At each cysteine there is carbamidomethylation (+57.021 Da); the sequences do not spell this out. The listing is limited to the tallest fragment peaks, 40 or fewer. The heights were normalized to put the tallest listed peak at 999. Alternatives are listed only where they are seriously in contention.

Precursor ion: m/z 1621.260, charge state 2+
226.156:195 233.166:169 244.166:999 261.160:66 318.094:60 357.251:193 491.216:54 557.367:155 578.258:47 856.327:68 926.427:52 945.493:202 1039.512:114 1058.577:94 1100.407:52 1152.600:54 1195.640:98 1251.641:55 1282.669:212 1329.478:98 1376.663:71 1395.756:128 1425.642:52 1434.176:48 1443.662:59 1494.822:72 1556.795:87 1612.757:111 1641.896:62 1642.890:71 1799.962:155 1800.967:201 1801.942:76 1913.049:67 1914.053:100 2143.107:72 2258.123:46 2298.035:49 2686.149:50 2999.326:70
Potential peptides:
1. FIDDSYDEDNDIGTFVISHIGSEDSLLPK (confidence 0.99)
Molecular formula: C143H213N33O53
Intensity explained: 77%
Order taken from the database: F1-I2, S5-D9, N10-D11, G13-T14, G21-D24, S25-L26, P28-K29
Peaks accounted for: 226.156 y_2-H2O, 233.166 a_2, 244.166 y_2, 261.160 b_2, 318.094 int. DDS, 357.251 y_3, 491.216 b_4, 557.367 y_5, 945.493 y_9, 1058.577 y_10, 1100.407 b_9, 1195.640 y_11, 1282.669 y_12, 1329.478 b_11, 1395.756 y_13, 1494.822 y_14, 1612.757 prec-NH3^2, 1641.896 y_15, 1642.890 y_15 iso1, 1799.962 y_17, 1800.967 y_17 iso1, 1913.049 y_18, 1914.053 y_18 iso1

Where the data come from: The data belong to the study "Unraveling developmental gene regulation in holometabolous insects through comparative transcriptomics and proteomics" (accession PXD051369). Sampled organism(s): Bombyx mori. Digestion protease: trypsin. The measurements used Orbitrap Exploris 480 as the mass spectrometer and HCD for fragmentation.